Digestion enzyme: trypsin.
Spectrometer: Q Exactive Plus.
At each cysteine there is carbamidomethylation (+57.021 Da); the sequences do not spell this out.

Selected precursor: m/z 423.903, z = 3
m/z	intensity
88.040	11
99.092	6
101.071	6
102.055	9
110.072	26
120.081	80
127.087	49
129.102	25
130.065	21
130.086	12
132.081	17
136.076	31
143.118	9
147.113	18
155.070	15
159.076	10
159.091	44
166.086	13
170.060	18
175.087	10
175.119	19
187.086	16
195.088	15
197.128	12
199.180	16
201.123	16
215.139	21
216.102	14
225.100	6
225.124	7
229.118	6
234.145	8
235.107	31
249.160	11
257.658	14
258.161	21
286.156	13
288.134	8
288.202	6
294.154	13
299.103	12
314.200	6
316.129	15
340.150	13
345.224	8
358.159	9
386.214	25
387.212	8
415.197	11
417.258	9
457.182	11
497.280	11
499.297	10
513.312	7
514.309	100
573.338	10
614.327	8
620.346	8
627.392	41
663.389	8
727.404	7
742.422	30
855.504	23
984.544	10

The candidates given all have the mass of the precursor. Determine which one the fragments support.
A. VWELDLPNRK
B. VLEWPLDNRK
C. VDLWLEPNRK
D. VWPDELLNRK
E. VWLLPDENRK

VWELDLPNRK, candidate A.

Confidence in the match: very strong, 99%
Peaks accounted for: Imm-D = 88.040 | Imm-E = 102.055 | y1-18 = 129.102 | y1-17 = 130.086 | y1 = 147.113 | Imm-W = 159.091 | y4(2+) = 257.658 | a2 = 258.161 | b2 = 286.156 | y5(2+) = 314.200 | internal ELD-18 = 340.150 | internal ELD = 358.159 | b3 = 415.197 | y3 = 417.258 | y4-17 = 497.280 | y4 = 514.309 | y5 = 627.392 | y6 = 742.422 | y7 = 855.504 | y8 = 984.544